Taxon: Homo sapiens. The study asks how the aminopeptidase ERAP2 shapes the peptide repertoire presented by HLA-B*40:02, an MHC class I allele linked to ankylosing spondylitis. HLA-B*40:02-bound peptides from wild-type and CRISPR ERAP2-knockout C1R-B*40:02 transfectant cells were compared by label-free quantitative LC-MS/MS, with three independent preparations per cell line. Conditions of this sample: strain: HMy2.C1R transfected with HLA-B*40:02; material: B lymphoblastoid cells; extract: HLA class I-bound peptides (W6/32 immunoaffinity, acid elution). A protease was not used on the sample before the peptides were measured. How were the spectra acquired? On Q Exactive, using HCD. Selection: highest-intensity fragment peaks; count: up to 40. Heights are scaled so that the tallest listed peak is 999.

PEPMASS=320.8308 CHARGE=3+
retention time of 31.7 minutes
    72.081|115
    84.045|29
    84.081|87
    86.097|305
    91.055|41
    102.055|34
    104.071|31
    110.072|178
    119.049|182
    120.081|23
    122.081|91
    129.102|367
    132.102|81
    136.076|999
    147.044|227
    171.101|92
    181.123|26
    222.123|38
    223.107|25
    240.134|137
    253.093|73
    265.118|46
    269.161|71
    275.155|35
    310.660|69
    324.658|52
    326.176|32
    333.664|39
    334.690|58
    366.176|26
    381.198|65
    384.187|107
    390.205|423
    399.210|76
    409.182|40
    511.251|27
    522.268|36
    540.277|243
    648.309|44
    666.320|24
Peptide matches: {"YEKGVDHL": "secure, 99%"}
Modified residues: none | Molecular formula: C43H65N11O14 | Mass error: -0.7 ppm | Explained intensity: 65% | Protein match: Mitochondrial import receptor subunit TOM20 homolog (TOMM20, Q15388) | Location: 86-93 | Neutral mass: 959.471 Da | Order not shown by the fragments: G4-V5
Ion assignments:
- 72.08: immonium V
- 84.05: immonium E-H2O
- 84.08: immonium K-NH3
- 86.10: immonium L/I
- 102.06: immonium E
- 110.07: immonium H
- 132.10: y1
- 136.08: immonium Y
- 253.09: internal DH
- 265.12: a2
- 269.16: y2
- 326.18: y6-NH3²⁺
- 334.69: y6²⁺
- 366.18: y3-H2O
- 384.19: y3
- 390.21: y7-H2O²⁺
- 399.21: y7²⁺
- 409.18: internal GVDH
- 522.27: y5-H2O
- 540.28: y5